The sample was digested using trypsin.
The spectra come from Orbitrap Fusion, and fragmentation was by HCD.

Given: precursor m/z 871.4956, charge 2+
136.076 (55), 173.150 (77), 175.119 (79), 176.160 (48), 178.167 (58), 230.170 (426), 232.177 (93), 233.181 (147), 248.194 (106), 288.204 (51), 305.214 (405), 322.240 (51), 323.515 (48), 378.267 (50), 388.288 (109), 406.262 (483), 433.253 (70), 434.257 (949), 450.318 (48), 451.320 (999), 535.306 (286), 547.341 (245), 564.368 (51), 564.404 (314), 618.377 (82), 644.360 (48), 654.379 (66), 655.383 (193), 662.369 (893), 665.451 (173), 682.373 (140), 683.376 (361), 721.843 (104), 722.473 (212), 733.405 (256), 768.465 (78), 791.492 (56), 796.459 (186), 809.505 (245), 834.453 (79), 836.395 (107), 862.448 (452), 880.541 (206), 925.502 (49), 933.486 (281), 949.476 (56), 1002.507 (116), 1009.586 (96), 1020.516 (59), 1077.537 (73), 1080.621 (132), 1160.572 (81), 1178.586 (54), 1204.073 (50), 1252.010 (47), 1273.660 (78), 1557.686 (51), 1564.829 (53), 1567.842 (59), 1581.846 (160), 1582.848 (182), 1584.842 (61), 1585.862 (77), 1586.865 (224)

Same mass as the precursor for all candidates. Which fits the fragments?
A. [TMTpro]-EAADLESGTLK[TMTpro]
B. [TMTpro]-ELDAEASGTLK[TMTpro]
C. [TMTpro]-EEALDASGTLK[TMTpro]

B
Series b and y, matched ions: 10 for A, 17 for B and 12 for C.

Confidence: 99%
Fragment assignments: 305.214 -> tag ion, 406.262 -> a1+, 434.257 -> b1+, 451.320 -> y1+, 547.341 -> b2+, 564.404 -> y2+, 644.360 -> b3-H2O+, 662.369 -> b3+, 665.451 -> y3+, 722.473 -> y4+, 733.405 -> b4+, 791.492 -> y5-H2O+, 809.505 -> y5+, 834.453 -> a5+, 862.448 -> b5+, 880.541 -> y6+, 933.486 -> b6+, 1002.507 -> b7-H2O+, 1009.586 -> y7+, 1020.516 -> b7+, 1077.537 -> b8+, 1080.621 -> y8+, 1160.572 -> b9-H2O+, 1178.586 -> b9+, 1273.660 -> b10-H2O+